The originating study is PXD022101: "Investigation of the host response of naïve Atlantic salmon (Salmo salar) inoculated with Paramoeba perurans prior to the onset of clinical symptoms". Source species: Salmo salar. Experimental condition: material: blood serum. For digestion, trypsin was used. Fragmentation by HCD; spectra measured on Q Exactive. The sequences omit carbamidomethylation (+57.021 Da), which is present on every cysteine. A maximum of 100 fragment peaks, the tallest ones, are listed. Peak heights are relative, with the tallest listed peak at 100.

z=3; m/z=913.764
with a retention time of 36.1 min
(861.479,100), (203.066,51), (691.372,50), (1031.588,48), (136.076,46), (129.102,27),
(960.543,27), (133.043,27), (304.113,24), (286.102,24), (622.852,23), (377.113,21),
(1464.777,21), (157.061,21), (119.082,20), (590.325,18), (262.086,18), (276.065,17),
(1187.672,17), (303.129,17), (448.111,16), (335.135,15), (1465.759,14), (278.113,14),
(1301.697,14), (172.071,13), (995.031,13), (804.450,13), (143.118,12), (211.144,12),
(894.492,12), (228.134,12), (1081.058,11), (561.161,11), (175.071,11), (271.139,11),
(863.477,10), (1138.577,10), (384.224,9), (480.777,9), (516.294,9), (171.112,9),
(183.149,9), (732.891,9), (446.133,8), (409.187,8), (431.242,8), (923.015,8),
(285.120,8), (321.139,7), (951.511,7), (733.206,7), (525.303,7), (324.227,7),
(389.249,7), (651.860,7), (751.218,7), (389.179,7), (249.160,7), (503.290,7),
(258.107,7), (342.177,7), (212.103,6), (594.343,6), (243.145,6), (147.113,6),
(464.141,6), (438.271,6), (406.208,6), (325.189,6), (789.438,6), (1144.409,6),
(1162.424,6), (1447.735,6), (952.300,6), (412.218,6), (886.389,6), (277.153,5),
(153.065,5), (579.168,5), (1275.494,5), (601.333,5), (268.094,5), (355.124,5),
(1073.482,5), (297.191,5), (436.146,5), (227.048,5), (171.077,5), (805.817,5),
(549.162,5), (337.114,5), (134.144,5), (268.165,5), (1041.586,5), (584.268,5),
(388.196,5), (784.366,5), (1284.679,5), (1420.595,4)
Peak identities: 147.113 = y1 +K | 389.249 = y4 +GGK | 503.290 = y5 +N | 590.325 = y6 +S | 691.372 = y7 +T | 804.450 = y8 +I | 861.479 = y9 +G | 431.242 = y9 2+ | 960.543 = y10 +V | 480.777 = y10 2+ | 1031.588 = y11 +A | 516.294 = y11 2+ | 1187.672 = y13 +GV | 594.343 = y13 2+ | 1301.697 = y14 +N | 1464.777 = y15 +Y | 732.891 = y15 2+ | 789.438 = y16 2+ +L | 894.492 = y18 2+ +PL | 923.015 = y19 2+ +G | 951.511 = y20 2+ +G | 995.031 = y21 2+ +S | 1081.058 = y23 2+ +GD | 1138.577 = y24 2+ +D | 203.066 = b2 +SD | 304.113 = b3 +T | 464.141 = b4 +C | 579.168 = b5 +D | 751.218 = b7 +GD | 952.300 = b10 +SGG | 1162.424 = b12 +PL | 1275.494 = b13 +L | 129.102 = y1-H2O | 1284.679 = y14-NH3 | 1447.735 = y15-NH3 | 286.102 = b3-H2O | 446.133 = b4-H2O | 561.161 = b5-H2O | 733.206 = b7-H2O | 1144.409 = b12-H2O | 175.071 = a2 | 436.146 = a4 | 143.118 = VA-CO internal | 171.112 = VA internal | 172.071 = NG internal | 183.149 = PL-CO internal | 211.144 = PL internal | 212.103 = GGP internal | 228.134 = GVA internal | 243.145 = GGK internal | 249.160 = LY-CO internal | 262.086 = TC internal | 268.165 = GPL internal | 271.139 = NGV internal | 276.065 = CD internal | 277.153 = LY internal | 278.113 = YN internal | 285.120 = TSN-H2O internal | 303.129 = TSN internal | 324.227 = PLL internal | 335.135 = YNG internal | 342.177 = NGVA internal | 377.113 = DTC internal | 448.111 = CDGD internal | 601.333 = PLLYN internal | 133.043 = immonium C(cam) | 136.076 = immonium Y
Ranking:
#1 SDTCDGDSGGPLLYNGVAVGITSNGGKK [high]
Elemental formula: C113H183N33O44S; Calculated monoisotopic mass: 2738.2817 Da; Matched intensity: 80%; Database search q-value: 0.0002; Residues whose order the peaks leave open: S1-D2, G6-D7, P11-L12, G16-V17, G25-K27